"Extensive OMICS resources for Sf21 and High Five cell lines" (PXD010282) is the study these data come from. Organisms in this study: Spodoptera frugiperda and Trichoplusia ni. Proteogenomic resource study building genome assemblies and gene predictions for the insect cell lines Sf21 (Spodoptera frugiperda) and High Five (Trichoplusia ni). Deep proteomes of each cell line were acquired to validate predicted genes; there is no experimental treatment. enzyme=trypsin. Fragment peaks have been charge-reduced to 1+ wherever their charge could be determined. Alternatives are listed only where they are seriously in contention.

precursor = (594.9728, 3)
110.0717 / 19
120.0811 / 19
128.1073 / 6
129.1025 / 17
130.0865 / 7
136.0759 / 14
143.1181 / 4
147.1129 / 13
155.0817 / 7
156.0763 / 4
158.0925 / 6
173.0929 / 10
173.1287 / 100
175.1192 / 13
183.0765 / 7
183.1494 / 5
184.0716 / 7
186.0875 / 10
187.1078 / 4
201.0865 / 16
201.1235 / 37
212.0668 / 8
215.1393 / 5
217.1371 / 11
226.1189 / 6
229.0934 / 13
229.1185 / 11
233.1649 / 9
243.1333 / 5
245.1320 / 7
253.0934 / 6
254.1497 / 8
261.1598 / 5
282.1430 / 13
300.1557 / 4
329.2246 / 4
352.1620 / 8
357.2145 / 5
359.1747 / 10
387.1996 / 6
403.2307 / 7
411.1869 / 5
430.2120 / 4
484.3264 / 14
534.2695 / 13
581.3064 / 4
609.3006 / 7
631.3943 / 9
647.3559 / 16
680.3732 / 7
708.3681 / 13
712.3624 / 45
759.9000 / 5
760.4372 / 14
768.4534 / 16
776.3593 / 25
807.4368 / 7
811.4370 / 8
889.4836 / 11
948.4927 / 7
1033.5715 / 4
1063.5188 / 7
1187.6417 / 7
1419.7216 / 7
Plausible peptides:
  TVVSGLVN[Deamidated]HVPIDEM[Oxidation]R (prob. 0.25)
Fragment assignments: 173.1287 (a2) | 712.3624 (y6-64) | 201.1235 (b2) | 776.3593 (y6) | 110.0717 (imm H) | 175.1192 (y1) | 352.1620 (int. VN[Deamidated]H) | 948.4927 (y8-64) | 1419.7216 (y13-64) | 1063.5188 (y9-64) | 158.0925 (y1-17) | 387.1996 (y3-64) | 357.2145 (int. VSGL)